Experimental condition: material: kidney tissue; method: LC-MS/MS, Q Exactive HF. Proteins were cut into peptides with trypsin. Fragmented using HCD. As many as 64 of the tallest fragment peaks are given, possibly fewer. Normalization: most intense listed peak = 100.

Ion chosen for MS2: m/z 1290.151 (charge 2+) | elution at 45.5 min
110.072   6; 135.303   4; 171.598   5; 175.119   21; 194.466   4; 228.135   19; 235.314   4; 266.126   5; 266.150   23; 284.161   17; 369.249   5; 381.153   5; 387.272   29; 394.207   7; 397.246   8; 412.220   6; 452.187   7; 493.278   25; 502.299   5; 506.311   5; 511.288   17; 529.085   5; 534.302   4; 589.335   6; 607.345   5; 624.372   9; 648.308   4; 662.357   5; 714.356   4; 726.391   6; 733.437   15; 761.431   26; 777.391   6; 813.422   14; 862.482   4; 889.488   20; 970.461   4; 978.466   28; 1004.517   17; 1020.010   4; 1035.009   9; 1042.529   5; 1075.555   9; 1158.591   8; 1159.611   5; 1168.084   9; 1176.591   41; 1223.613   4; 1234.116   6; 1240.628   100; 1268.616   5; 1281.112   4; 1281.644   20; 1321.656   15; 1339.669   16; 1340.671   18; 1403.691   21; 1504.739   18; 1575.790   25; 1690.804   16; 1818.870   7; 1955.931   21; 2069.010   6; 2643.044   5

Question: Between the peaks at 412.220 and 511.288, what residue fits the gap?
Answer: Here the gap is 99.068, a match for valine (V) with its residue mass of 99.068.

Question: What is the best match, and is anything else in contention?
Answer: LNPSVIHQDATYPTTQSHSDLVR
ID confidence: confident
Lower-ranked matches: none

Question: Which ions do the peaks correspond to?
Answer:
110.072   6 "H immonium"; 135.303   4 "?"; 171.598   5 "?"; 175.119   21 "y(1)+"; 194.466   4 "?"; 228.135   19 "b(2)+"; 235.314   4 "?"; 266.126   5 "int(HQ)"; 266.150   23 "int(PSV-H2O)"; 284.161   17 "int(PSV)"; 369.249   5 "?"; 381.153   5 "int(HQD)"; 387.272   29 "y(3)+"; 394.207   7 "b(4)-H2O+"; 397.246   8 "int(PSVI)"; 412.220   6 "b(4)+"; 452.187   7 "int(HQDA)"; 493.278   25 "b(5)-H2O+"; 502.299   5 "y(4)+"; 506.311   5 "?"; 511.288   17 "b(5)+"; 529.085   5 "?"; 534.302   4 "int(PSVIH)"; 589.335   6 "y(5)+"; 607.345   5 "b(6)-NH3+"; 624.372   9 "b(6)+"; 648.308   4 "?"; 662.357   5 "?"; 714.356   4 "?"; 726.391   6 "y(6)+"; 733.437   15 "a(7)+"; 761.431   26 "b(7)+"; 777.391   6 "?"; 813.422   14 "y(7)+"; 862.482   4 "?"; 889.488   20 "b(8)+"; 970.461   4 "?"; 978.466   28 "y(17)++"; 1004.517   17 "b(9)+"; 1020.010   4 "?"; 1035.009   9 "y(18)++"; 1042.529   5 "y(9)+"; 1075.555   9 "b(10)+"; 1158.591   8 "b(11)-H2O+"; 1159.611   5 "?"; 1168.084   9 "?"; 1176.591   41 "?"; 1223.613   4 "y(11)-NH3+"; 1234.116   6 "?"; 1240.628   100 "y(11)+"; 1268.616   5 "?"; 1281.112   4 "?"; 1281.644   20 "precursor-NH3++"; 1321.656   15 "b(12)-H2O+"; 1339.669   16 "b(12)+"; 1340.671   18 "b(12)+ isotope"; 1403.691   21 "y(12)+"; 1504.739   18 "y(13)+"; 1575.790   25 "y(14)+"; 1690.804   16 "y(15)+"; 1818.870   7 "y(16)+"; 1955.931   21 "y(17)+"; 2069.010   6 "y(18)+"; 2643.044   5 "?"